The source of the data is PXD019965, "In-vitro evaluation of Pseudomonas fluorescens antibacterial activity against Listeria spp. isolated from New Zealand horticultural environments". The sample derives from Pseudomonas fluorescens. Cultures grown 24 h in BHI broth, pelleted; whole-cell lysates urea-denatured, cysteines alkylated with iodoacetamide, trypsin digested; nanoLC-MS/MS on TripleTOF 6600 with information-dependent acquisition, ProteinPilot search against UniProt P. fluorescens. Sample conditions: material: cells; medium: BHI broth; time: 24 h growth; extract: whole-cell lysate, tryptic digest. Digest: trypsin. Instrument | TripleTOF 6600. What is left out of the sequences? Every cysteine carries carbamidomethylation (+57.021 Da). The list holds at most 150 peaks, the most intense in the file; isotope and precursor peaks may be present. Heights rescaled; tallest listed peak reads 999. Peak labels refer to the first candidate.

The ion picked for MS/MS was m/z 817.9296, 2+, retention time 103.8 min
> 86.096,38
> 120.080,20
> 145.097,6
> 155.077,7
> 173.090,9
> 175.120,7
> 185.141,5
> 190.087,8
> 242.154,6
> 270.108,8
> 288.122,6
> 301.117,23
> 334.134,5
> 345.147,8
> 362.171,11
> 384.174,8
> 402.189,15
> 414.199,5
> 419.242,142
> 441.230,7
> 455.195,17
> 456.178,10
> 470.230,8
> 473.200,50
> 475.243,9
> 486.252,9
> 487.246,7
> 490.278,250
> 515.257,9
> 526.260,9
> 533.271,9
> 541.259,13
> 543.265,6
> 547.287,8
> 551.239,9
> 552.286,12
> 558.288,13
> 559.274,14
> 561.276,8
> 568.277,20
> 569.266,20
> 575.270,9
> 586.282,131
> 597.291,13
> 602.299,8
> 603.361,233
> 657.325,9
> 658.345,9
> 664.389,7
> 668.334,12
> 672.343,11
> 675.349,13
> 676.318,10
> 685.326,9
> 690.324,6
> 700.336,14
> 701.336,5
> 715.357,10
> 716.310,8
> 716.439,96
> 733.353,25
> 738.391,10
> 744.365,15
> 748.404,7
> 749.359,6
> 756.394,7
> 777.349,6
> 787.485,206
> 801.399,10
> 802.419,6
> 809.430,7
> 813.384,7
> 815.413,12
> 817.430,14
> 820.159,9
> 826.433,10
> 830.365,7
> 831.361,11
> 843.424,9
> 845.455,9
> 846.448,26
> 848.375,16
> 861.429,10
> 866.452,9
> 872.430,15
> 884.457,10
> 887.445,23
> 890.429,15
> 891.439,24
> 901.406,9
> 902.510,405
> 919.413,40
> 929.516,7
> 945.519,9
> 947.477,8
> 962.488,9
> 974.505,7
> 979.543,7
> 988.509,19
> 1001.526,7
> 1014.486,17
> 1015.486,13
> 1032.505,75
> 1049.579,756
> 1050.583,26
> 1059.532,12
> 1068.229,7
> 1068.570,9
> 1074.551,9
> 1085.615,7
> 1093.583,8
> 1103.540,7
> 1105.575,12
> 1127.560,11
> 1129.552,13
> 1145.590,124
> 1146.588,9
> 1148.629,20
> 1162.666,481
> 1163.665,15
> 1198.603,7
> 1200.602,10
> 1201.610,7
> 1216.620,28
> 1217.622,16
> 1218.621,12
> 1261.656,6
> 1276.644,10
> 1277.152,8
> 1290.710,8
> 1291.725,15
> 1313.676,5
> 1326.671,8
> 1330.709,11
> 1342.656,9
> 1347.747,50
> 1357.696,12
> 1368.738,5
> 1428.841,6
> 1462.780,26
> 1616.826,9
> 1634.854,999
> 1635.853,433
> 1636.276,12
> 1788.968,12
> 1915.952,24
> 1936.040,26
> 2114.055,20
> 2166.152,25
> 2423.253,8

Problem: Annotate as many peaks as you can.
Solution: immonium L/I 86.096; immonium F 120.080; a2 145.097; b2 173.090; y1 175.120; b3-H2O 270.108; b3 288.122; int DGQ 301.117; b4 345.147; int DGQL 414.199; y3 419.242; b5-H2O 455.195; b5-NH3 456.178; b5 473.200; y4 490.278; a6 558.288; b6-H2O 568.277; b6-NH3 569.266; b6 586.282; y5 603.361; y6 716.439; b7 733.353; y7 787.485; p-NH3 2+ 809.430; b8-H2O 830.365; b8-NH3 831.361; b8 848.375; b9-H2O 901.406; y8 902.510; b9 919.413; b10-H2O 1014.486; b10-H2O iso1 1015.486; b10 1032.505; y9 1049.579; y9 iso1 1050.583; b11-H2O 1127.560; b11 1145.590; b11 iso1 1146.588; y10 1162.666; y10 iso1 1163.665; b12-H2O 1198.603; b12 1216.620; b12 iso1 1217.622; b12 iso2 1218.621; y11 1290.710; b13 1313.676; y12-NH3 1330.709; y12 1347.747; y13 1462.780; p 1634.854; p iso1 1635.853

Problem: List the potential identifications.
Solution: ATDGQLFDAIIAPFR
Estimated confidence: high, 99%
Could also be: none in contention

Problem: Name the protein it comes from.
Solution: Protein ApaG (apaG, A0A5E6RNB7), residues 104 to 118.

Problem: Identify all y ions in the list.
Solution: y1, y3, y4, y5, y6, y7, y8, y9, y10, y11, y12 and y13.

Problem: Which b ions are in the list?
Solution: b2, b3, b4, b5, b6, b7, b8, b9, b10, b11, b12 and b13.

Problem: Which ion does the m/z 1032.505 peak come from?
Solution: m/z 1032.505 is b10: the first 10 residues (ATDGQLFDAI), charge 1+.